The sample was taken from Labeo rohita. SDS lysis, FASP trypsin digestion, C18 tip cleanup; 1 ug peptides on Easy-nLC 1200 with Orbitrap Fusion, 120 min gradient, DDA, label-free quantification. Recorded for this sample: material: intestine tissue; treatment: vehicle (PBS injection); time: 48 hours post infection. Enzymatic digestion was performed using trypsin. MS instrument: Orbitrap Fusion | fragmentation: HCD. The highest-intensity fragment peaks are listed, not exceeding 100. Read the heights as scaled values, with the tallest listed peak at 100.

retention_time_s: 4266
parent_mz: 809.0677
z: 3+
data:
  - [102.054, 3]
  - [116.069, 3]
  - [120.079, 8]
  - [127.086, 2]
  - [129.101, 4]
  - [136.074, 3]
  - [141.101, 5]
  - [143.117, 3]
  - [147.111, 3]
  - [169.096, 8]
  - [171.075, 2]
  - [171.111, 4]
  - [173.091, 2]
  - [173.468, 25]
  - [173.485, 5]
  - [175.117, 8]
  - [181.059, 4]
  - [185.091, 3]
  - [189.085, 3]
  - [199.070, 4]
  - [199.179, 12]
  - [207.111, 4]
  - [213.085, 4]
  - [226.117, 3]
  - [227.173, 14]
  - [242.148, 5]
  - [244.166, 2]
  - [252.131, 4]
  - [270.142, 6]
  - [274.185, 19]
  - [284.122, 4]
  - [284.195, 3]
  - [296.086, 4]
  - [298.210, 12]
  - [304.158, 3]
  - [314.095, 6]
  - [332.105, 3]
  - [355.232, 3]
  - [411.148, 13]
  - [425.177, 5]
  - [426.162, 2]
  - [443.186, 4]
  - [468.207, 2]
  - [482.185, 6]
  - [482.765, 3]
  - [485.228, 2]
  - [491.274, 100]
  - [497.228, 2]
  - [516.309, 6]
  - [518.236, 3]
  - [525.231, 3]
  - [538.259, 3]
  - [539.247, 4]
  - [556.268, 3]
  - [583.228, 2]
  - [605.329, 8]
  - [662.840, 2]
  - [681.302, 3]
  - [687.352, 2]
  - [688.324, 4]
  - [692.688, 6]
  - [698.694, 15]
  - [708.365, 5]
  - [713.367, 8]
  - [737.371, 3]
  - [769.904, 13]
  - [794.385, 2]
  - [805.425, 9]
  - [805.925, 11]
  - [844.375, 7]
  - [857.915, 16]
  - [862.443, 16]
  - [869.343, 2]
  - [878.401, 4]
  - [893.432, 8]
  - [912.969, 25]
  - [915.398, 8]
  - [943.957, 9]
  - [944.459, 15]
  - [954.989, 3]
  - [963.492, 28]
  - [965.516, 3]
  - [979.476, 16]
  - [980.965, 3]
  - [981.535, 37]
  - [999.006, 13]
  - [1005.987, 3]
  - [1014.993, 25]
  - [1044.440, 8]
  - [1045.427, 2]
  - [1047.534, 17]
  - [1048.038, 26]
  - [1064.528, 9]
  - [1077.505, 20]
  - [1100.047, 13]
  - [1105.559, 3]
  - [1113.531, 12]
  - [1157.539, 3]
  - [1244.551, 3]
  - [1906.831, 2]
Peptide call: ESDPATTNALTDLDPPRDLEVR
Assignment confidence: 0.99
Calculated mass: 2424.1769 Da | Mass error: +1.8 ppm | Share of listed intensity explained: 54% | Bond coverage: 14 of 21 | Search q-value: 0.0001 | Observed mass: 2424.181 Da
Fragment assignments: 102.054 [a1] | 141.101 [int(PA-CO)] | 169.096 [int(PA)] | 173.091 [int(AT)] | 175.117 [y1] | 185.091 [int(DP-CO)] | 189.085 [a2] | 199.070 [b2-H2O] | 213.085 [int(DP)] | 252.131 [int(PAT-H2O)] | 270.142 [int(PAT)] | 274.185 [y2] | 284.122 [int(DPA)] | 314.095 [b3-H2O] | 332.105 [b3] | 411.148 [b4-H2O] | 482.185 [b5-H2O] | 482.765 [y8-NH3(2+)] | 485.228 [int(PATTN)] | 491.274 [y8(2+)] | 516.309 [y4] | 556.268 [int(PATTNA)] | 583.228 [b6-H2O] | 605.329 [y10(2+)] | 662.840 [y11(2+)] | 698.694 [y19(3+)] | 708.365 [int(PPRDLE)] | 713.367 [y12(2+)] | 769.904 [y13(2+)] | 805.425 [y14(2+)] | 805.925 [y14(2+) isotope] | 862.443 [y15(2+)] | 912.969 [y16(2+)] | 963.492 [y17(2+)] | 981.535 [y8] | 999.006 [y18(2+)] | 1047.534 [y19(2+)] | 1048.038 [y19(2+) isotope]